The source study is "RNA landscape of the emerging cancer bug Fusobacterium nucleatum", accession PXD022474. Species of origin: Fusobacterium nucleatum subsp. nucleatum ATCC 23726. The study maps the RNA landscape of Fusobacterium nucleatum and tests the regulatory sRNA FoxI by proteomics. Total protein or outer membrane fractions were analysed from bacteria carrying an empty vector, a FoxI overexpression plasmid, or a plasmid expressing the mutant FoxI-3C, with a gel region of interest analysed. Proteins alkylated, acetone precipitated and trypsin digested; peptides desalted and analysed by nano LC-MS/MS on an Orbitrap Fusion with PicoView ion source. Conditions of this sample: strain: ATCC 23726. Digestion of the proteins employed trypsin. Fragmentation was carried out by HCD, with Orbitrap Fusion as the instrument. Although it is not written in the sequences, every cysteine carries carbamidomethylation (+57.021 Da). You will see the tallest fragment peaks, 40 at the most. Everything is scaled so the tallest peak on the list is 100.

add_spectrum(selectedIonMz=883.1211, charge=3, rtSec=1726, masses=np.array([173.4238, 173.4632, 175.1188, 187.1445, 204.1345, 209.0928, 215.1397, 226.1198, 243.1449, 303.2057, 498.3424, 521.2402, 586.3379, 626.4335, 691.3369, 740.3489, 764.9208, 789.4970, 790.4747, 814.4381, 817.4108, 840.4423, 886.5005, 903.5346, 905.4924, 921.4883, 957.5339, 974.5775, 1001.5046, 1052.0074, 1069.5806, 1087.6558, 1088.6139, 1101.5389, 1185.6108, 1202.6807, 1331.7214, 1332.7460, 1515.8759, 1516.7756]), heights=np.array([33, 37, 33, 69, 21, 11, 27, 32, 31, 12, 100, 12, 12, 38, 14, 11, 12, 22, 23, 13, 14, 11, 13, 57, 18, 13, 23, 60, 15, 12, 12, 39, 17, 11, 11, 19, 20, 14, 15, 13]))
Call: TLNKYDGLYTM(+15.99)EDLANYKPLIR (90%)
PTMs: oxidation on M11
Chemical formula: C119H187N29O37S
Calculated mass: 2646.3363 Da
Intensity explained: 57%
Cleavages seen: 10 of 21
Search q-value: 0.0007
Protein's organism: Fusobacterium nucleatum
Order not shown by the fragments: T1-L2, N3-M11, P19-I21
Assignments: 175.1188 (y1); 187.1445 (a2); 215.1397 (b2); 243.1449 (int NK); 498.3424 (y4); 626.4335 (y5); 789.4970 (y6); 886.5005 (y7-NH3); 903.5346 (y7); 957.5339 (y8-NH3); 974.5775 (y8); 1087.6558 (y9); 1202.6807 (y10); 1331.7214 (y11)